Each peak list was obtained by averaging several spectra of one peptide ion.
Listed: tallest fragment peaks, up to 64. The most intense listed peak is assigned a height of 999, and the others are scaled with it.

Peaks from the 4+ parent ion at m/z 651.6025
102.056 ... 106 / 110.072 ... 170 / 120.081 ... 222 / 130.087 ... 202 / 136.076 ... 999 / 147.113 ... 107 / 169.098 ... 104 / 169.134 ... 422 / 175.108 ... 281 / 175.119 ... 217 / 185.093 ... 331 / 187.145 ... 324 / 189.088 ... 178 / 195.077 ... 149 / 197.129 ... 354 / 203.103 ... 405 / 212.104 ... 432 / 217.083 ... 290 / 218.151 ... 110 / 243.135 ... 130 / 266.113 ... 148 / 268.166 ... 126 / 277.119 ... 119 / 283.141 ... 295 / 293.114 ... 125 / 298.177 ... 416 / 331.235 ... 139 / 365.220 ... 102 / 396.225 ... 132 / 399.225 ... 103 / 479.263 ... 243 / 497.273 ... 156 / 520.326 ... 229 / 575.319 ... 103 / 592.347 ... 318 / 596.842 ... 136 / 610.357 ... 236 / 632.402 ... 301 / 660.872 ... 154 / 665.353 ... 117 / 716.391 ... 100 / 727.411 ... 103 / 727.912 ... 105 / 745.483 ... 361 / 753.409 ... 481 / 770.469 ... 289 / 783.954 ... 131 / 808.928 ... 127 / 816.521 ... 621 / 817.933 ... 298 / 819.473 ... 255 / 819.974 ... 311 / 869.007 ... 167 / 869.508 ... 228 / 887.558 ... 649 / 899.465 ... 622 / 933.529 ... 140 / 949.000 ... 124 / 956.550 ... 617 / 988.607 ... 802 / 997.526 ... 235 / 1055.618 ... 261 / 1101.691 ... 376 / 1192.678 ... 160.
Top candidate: NPAITLPVYEGQGAHVWHLFVVR (confidence 99%)
Chemical formula: C123H183N33O30; Intensity explained: 52%; Stretches of unproven order: N1-P2, G11-Q12, G13-A14, H18-L19, F20-V22
Peak labels:
  175.119 y1
  520.326 y4
  770.469 y6
  956.550 y7
  1055.618 y8
  1192.678 y9
  596.842 y9^2
  660.872 y11^2
  753.409 y13^2
  817.933 y14^2
  899.465 y15^2
  949.000 y16^2
  997.526 y17^2
  665.353 y17^3
  212.104 b2
  283.141 b3
  396.225 b4
  497.273 b5
  610.357 b6
  716.391 y12-NH3^2
  808.928 y14-H2O^2
  195.077 b2-NH3
  266.113 b3-NH3
  479.263 b5-H2O
  592.347 b6-H2O
  169.098 int. PA
  169.134 int. PV-CO
  197.129 int. PV
  293.114 int. YE
  102.056 immonium E
  110.072 immonium H
  120.081 immonium F
  136.076 immonium Y

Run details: Sample: Escherichia coli. Precursor fragmentation: HCD.